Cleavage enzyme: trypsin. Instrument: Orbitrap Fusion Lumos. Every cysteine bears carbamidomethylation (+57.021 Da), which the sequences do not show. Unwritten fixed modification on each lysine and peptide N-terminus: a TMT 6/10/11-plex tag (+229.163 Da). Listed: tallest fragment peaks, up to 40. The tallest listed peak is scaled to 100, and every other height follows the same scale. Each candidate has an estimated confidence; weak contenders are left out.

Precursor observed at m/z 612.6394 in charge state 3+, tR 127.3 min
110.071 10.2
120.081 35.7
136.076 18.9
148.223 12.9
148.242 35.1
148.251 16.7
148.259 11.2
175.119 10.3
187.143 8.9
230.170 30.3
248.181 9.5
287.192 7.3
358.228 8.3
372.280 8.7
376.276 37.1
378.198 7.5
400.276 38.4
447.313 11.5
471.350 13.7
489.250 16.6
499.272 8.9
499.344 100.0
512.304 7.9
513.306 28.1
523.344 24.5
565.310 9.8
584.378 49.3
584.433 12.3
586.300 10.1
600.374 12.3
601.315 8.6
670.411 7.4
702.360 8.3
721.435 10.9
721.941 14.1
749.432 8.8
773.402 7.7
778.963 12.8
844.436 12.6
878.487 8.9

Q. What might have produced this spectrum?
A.
#1 GSDPFASDCFFK, confident

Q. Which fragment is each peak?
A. 376.28 [y1], 120.08 [imm F], 230.17 [cleaved tag], 523.34 [y2], 489.25 [b3], 586.30 [b4], 670.41 [y3], 287.19 [b1]

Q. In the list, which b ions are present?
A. b1, b3 and b4.